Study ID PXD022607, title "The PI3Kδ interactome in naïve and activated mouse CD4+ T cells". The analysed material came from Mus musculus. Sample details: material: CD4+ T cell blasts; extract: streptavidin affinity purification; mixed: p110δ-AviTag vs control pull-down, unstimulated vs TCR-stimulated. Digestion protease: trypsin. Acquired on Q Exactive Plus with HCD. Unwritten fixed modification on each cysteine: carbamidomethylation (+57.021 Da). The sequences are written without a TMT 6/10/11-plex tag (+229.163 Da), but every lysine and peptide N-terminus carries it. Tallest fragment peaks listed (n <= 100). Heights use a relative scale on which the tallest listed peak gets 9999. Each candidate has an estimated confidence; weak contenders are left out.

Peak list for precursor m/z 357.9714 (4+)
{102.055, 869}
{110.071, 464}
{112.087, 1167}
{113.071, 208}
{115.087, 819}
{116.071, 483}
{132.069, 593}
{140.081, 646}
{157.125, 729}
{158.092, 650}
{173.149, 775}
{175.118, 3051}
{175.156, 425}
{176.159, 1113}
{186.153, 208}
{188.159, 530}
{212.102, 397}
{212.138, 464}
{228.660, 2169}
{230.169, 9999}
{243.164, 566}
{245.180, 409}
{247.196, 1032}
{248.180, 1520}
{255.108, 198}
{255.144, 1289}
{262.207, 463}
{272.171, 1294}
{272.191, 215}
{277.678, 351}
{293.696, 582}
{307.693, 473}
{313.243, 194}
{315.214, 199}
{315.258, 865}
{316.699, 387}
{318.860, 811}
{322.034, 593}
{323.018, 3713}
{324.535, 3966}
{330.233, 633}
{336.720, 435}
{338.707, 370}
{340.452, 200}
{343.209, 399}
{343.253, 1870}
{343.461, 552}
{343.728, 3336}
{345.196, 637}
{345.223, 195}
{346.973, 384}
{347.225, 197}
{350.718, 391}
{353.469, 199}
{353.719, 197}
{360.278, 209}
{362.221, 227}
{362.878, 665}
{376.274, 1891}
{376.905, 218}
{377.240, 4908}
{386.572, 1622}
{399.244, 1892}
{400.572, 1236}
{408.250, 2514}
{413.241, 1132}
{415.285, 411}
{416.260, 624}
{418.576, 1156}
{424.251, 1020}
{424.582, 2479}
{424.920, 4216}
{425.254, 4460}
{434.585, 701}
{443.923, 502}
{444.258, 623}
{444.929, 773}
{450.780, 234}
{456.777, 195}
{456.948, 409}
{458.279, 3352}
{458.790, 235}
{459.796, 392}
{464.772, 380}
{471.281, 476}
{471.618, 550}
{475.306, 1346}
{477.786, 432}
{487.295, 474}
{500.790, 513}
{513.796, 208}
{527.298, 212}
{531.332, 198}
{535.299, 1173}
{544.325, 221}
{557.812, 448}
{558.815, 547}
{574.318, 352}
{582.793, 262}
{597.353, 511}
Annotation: 175.12 y1+, 272.17 y2+, 315.21 y3++, 343.73 y4++, 408.25 y5++, 324.54 y6+++, 362.88 y7+++, 343.25 b1+, 458.28 b2+, 307.69 b3++, 386.57 b6+++, 158.09 y1-NH3+, 255.14 y2-NH3+, 399.24 y5-H2O++, 477.79 y6-NH3++, 535.30 y7-NH3++, 597.35 b3-NH3+, 315.26 a1+, 353.47 parent-H2O++++, 544.33 internal EGK, 102.06 immonium E, 112.09 immonium R-NH3, 230.17 cleaved tag, 353.72 parent-H2O++++ 13C
Putative peptide: IDREGKPR
Confidence in the match: 0.99
Mods: only the fixed ones; Formula: C56[13C]8H111N17[15N]2O17; Bond coverage: 7 of 7; Protein match: Small ribosomal subunit protein eS12 (Rps12, P63323); Taxon: Mus musculus; Order taken from the database: none